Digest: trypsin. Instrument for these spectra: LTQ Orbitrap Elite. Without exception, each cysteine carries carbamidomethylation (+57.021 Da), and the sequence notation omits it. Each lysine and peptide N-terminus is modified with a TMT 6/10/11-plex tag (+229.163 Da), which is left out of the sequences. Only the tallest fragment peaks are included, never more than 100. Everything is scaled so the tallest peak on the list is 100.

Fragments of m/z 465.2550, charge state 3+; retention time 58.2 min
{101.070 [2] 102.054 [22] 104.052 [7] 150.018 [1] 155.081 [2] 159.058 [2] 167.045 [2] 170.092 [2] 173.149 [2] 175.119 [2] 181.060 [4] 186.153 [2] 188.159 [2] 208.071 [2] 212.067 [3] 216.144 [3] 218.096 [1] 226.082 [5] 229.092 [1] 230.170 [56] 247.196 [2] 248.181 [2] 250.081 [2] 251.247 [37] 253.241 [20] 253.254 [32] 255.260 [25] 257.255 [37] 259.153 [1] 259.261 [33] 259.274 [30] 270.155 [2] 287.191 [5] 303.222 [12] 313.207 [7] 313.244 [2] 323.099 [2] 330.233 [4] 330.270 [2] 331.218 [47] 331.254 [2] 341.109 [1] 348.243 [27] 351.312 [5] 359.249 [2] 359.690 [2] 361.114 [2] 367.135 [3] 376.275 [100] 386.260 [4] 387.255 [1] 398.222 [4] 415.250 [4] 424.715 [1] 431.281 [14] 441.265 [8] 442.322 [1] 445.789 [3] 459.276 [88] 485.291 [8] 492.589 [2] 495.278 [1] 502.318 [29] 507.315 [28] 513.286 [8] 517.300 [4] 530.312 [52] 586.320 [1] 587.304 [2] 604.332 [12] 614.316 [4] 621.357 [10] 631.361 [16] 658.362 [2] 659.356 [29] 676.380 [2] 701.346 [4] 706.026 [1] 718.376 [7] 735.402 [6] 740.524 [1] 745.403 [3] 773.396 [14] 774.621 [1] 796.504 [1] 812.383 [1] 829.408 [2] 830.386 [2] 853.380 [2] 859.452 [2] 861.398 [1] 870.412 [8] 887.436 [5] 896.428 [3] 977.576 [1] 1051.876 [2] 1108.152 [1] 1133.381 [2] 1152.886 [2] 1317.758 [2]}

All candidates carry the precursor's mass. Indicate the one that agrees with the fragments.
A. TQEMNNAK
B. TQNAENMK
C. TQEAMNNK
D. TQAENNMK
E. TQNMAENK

D

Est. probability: 0.99
Peak labels: y1 376.275 | b2 459.276 | intact tag 230.170 | b3 530.312 | b1 331.218 | b4 659.356 | a3 502.318 | y2 507.315 | immonium E 102.054 | a4 631.361 | a2 431.281 | b5 773.396 | y3-NH3 604.332 | a1 303.222 | y3 621.357 | b3-NH3 513.286 | b6-NH3 870.412 | b2-H2O 441.265 | y4-NH3 718.376 | immonium M 104.052 | y4 735.402 | b6 887.436 | a5 745.403 | a6 859.452 | y1-NH3 359.249 | y4-NH3 2+ 359.690 | immonium Q 101.070 | internal-NN 229.092